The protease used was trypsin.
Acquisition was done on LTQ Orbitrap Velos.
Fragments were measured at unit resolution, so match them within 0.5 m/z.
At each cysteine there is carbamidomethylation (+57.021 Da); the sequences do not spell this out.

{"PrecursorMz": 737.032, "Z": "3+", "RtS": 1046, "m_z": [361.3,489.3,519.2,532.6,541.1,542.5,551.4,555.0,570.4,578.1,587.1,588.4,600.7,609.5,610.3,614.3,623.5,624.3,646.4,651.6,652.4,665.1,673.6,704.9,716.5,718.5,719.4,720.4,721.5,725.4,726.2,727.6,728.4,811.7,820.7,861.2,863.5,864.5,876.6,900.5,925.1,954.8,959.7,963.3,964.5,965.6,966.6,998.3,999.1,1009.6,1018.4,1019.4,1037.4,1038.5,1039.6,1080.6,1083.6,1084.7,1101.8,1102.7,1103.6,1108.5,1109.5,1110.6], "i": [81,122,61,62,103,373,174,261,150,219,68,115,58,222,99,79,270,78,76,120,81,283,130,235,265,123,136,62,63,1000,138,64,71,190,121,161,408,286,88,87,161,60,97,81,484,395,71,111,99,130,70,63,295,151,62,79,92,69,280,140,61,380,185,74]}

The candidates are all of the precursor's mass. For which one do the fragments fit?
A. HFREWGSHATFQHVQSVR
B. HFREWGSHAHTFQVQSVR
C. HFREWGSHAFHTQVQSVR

B

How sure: 99%
Assigned peaks: 964.5 [y8]; 863.5 [y7]; 1108.5 [b9]; 1037.4 [b8]; 864.5 [y7 M+1]; 1101.8 [y9]; 623.5 [b10 2+]; 716.5 [y6]; 555.0 [b9 2+]; 811.7 [b13 2+ or y14-H2O 2+]; 1109.5 [b9 M+1]; 551.4 [y9 2+]; 925.1 [b15 2+]; 861.2 [b14 2+]; 1038.5 [b8 M+1]; 570.4 [b4 or y5-H2O]; 1102.7 [y9 M+1]; 489.3 [y4]; 820.7 [y14 2+]; 588.4 [y5]; 959.7 [b16-H2O 2+]; 900.5 [b7]; 361.3 [y3]; 963.3 [y16 2+]; 614.3 [b10-H2O 2+]; 728.4 [a5]; 587.1 [y10 2+]; 727.6 [y13 2+]; 519.2 [b8 2+]